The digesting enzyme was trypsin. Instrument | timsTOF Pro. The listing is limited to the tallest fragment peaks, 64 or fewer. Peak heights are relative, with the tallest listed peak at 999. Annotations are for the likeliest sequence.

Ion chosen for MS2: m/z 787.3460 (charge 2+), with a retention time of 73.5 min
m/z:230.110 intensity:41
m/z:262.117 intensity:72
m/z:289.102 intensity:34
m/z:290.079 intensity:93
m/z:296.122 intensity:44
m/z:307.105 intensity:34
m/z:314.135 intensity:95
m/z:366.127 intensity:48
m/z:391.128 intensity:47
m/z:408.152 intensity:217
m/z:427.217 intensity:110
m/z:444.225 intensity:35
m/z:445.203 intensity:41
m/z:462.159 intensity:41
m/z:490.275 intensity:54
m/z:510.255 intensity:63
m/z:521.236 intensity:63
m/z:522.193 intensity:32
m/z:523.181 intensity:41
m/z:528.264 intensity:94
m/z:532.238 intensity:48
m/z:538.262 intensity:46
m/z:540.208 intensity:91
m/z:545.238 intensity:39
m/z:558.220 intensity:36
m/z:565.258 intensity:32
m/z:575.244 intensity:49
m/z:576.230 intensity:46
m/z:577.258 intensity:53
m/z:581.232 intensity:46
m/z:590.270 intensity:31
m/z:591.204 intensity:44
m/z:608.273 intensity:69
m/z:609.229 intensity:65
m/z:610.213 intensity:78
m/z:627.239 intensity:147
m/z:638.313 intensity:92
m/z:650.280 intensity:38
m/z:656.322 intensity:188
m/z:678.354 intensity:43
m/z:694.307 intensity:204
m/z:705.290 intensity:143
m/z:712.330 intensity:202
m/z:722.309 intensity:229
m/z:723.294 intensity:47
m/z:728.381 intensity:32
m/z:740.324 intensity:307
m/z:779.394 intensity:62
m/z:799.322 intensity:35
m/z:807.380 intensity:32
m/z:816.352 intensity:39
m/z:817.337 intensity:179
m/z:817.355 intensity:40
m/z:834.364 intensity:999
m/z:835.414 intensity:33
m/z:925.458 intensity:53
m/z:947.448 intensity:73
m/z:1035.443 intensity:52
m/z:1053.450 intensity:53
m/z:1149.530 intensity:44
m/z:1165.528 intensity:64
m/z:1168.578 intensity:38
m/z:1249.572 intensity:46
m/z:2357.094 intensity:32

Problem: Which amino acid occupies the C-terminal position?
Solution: The residue is cysteine (C).

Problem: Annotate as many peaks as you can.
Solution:
262.117 b2
290.079 y2-NH3
296.122 PSE-H2O internal
307.105 y2
314.135 PSE internal
366.127 YDS internal
391.128 y3-NH3
408.152 y3
427.217 LPSE internal
521.236 y4
522.193 b4-H2O
523.181 b4-NH3
528.264 PSEIT internal
540.208 b4
609.229 b5-H2O
610.213 b5-NH3
627.239 b5
650.280 y5
656.322 PSEITQ internal
712.330 a6
722.309 b6-H2O
723.294 b6-NH3
740.324 b6
816.352 y7-H2O
817.337 y7-NH3
817.355 y7-H2O M+1
834.364 y7
947.448 y8
1035.443 b9-H2O
1053.450 b9
1249.572 b11-H2O

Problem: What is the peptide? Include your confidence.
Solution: FNYDSLPSEITQC(+57.02) [99%]